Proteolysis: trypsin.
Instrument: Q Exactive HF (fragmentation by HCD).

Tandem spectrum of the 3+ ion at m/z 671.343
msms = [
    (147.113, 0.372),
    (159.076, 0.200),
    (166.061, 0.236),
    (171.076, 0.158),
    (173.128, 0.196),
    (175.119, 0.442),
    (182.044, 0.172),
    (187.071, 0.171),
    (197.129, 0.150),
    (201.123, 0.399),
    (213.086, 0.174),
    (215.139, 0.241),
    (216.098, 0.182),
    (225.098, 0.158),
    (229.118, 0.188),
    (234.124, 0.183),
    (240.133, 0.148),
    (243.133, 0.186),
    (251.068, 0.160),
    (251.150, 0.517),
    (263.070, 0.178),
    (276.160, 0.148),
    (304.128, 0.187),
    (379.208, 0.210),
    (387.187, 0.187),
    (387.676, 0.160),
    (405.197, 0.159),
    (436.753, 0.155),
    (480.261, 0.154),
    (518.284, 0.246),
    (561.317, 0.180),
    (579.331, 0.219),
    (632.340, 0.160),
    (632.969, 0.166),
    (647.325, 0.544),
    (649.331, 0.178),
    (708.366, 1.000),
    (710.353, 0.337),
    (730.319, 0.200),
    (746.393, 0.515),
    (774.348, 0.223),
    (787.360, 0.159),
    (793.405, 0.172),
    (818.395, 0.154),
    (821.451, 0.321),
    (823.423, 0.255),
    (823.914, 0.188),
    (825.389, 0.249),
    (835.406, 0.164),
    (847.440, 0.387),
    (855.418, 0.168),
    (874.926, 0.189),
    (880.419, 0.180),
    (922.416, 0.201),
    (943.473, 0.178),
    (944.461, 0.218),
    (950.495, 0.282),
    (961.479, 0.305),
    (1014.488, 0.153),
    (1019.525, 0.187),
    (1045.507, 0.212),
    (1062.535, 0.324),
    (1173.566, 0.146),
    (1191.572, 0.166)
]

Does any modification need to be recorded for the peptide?
No, nothing to report.

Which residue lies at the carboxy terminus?
K, lysine.

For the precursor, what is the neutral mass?
2011.007 Da, where the mass equals 3 times (m/z − 1.00728).

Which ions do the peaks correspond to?
147.113: y1 +K | 405.197: y3 +EE | 518.284: y4 +I | 647.325: y5 +E | 746.393: y6 +V | 847.440: y7 +T | 961.479: y8 +N | 1062.535: y9 +T | 1191.572: y10 +E | 251.150: b2 +IH | 379.208: b3 +Q | 480.261: b4 +T | 579.331: b5 +V | 708.366: b6 +E | 821.451: b7 +I | 950.495: b8 +E | 387.187: y3-H2O | 943.473: y8-H2O | 944.461: y8-NH3 | 1045.507: y9-NH3 | 1173.566: y10-H2O | 561.317: b5-H2O | 173.128: int(TV-CO) | 201.123: int(TV) | 215.139: int(EI-CO) | 216.098: int(TN) | 229.118: int(VE) | 243.133: int(EI)

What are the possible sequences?
IHQTVEIETNTVEIEEK
Probability: 99%